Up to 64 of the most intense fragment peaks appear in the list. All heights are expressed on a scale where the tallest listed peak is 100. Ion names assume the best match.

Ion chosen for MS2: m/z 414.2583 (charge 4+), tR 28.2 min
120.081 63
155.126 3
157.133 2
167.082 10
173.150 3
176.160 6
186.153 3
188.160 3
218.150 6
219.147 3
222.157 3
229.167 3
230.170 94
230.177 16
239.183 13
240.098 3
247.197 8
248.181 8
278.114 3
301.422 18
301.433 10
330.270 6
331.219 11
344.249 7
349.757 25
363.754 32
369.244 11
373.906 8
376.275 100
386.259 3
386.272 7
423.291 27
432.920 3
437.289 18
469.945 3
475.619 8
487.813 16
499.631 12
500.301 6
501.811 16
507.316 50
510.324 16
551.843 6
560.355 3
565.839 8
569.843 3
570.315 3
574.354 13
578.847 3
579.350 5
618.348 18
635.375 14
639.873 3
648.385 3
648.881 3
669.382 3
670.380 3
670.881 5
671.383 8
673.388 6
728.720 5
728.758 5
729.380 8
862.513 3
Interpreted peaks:
m/z 376.275: y(1) +K(tmt)
m/z 507.316: y(2) +M
m/z 635.375: y(3) +Q
m/z 386.272: b(1) +(tmt)-R
m/z 510.324: b(4)^2 +K(tmt)FE
m/z 574.354: b(5)^2 +Q
m/z 639.873: b(6)^2 +M
m/z 618.348: y(3)-NH3
m/z 363.754: b(2)-NH3^2
m/z 437.289: b(3)-NH3^2
m/z 501.811: b(4)-NH3^2
m/z 565.839: b(5)-NH3^2
m/z 120.081: immonium F
m/z 230.170: tag ion
Possible identities: {"(tmt)-RK(tmt)FEQMK(tmt)": 0.98}
Modified residues: a TMT 6/10/11-plex tag on the N-terminus, a TMT 6/10/11-plex tag on K2 and a TMT 6/10/11-plex tag on K7; Formula: C66[13C]12H131N16[15N]3O17S; Calculated mass: 1653.0005 Da; Intensity explained: 57%; Backbone bonds with an ion: 4 of 6; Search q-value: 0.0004; From protein: Polyadenylate-binding protein 1 (Pabpc1, P29341); Protein positions: 278-284; Protein's organism: Mus musculus; Order not shown by the fragments: K2-E4

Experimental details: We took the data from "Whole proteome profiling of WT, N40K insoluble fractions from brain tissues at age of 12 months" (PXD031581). The sample is from Mus musculus. Recorded for this sample: run type: fraction series; material: hippocampus; time: 12 months of age; extract: RIPA-insoluble fraction (8 M urea, 2% SDS); tmt mix: wild type and N40K transgenic; fraction: 30. Protease for the digest: trypsin. MS2 spectra: HCD, acquired on Q Exactive HF.